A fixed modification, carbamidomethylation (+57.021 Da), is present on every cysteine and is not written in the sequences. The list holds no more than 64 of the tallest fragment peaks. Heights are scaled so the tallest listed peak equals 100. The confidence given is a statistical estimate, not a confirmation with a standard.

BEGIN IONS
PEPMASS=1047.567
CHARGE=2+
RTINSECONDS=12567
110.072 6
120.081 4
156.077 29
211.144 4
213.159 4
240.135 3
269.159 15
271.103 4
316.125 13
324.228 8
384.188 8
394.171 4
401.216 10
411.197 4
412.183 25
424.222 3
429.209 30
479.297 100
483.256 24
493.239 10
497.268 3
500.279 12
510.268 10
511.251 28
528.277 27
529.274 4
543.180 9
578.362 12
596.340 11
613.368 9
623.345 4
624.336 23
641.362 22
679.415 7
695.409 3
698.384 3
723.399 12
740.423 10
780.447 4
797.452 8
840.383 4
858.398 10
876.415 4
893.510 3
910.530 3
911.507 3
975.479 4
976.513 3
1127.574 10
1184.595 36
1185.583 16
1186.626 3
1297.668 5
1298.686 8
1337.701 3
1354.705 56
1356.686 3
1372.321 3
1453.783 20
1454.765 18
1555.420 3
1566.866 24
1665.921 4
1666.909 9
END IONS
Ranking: {"SGGNLVLVGLGSEMTTVPLLH": 0.99}
Calculated monoisotopic mass: 2093.1191 Da
Cleavages seen: 14 of 20
From protein: Sorbitol dehydrogenase (SORD, Q00796)
Protein's organism: Homo sapiens
Order not fixed by the main ion series: S1-N4, S12-E13, M14-T15, P18-L19
Peak annotations: 156.077 [y1]; 269.159 [y2]; 479.297 [y4]; 578.362 [y5]; 679.415 [y6]; 911.507 [y8]; 1127.574 [y10]; 1184.595 [y11]; 1297.668 [y12]; 1354.705 [y13]; 1453.783 [y14]; 1566.866 [y15]; 1665.921 [y16]; 316.125 [b4]; 429.209 [b5]; 528.277 [b6]; 641.362 [b7]; 740.423 [b8]; 797.452 [b9]; 910.530 [b10]; 411.197 [b5-H2O]; 412.183 [b5-NH3]; 510.268 [b6-H2O]; 511.251 [b6-NH3]; 623.345 [b7-H2O]; 624.336 [b7-NH3]; 723.399 [b8-NH3]; 893.510 [b10-NH3]; 401.216 [a5]; 500.279 [a6]; 613.368 [a7]; 211.144 [internal-PL]; 213.159 [internal-LV]; 324.228 [internal-PLL]; 110.072 [imm(H)]

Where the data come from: The material is from Homo sapiens. The spectra were recorded with HCD fragmentation.